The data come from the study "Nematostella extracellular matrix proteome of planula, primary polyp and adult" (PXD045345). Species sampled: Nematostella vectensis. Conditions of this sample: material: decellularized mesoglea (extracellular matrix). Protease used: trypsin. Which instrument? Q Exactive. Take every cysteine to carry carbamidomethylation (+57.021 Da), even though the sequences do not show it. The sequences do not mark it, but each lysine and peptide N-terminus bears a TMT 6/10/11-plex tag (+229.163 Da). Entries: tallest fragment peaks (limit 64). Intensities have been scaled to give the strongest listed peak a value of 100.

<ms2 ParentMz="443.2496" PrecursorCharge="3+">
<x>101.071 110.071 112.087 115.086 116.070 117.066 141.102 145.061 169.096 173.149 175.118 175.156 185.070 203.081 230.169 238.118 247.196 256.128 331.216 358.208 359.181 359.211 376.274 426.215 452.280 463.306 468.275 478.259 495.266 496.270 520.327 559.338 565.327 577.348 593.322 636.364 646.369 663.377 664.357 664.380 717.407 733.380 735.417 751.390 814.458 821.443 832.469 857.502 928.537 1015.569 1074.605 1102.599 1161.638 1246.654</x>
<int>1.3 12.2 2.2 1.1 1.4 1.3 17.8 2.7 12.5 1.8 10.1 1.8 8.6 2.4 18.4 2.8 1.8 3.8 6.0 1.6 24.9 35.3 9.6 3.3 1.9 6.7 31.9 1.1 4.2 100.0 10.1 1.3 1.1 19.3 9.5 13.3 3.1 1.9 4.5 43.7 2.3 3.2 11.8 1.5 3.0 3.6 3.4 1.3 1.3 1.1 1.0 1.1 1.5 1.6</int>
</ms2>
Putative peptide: EHPASGGSK
Confidence in the match: 99%
Could also be: -
Elemental formula: C51[13C]8H96N14[15N]2O18
Theoretical neutral mass: 1326.7298 Da
Observed mass: 1326.727 Da
Termini: one end was not made by the enzyme
Order not fixed by the main ion series: none
Interpreted peaks: {"110.071": "imm. H", "117.066": "SG-CO internal", "141.102": "PA-CO internal", "145.061": "SG internal", "169.096": "PA internal", "230.169": "tag ion", "238.118": "PAS-H2O internal", "256.128": "PAS internal", "331.216": "a1", "359.211": "b1", "376.274": "y1", "463.306": "y2", "468.275": "a2", "478.259": "b2-H2O", "496.270": "b2", "520.327": "y3", "559.338": "y4-H2O", "565.327": "a3", "577.348": "y4", "593.322": "b3", "636.364": "a4", "646.369": "y5-H2O", "664.357": "b4", "664.380": "y5", "717.407": "y6-H2O", "733.380": "b5-H2O", "735.417": "y6", "751.390": "b5", "814.458": "y7-H2O", "832.469": "y7"}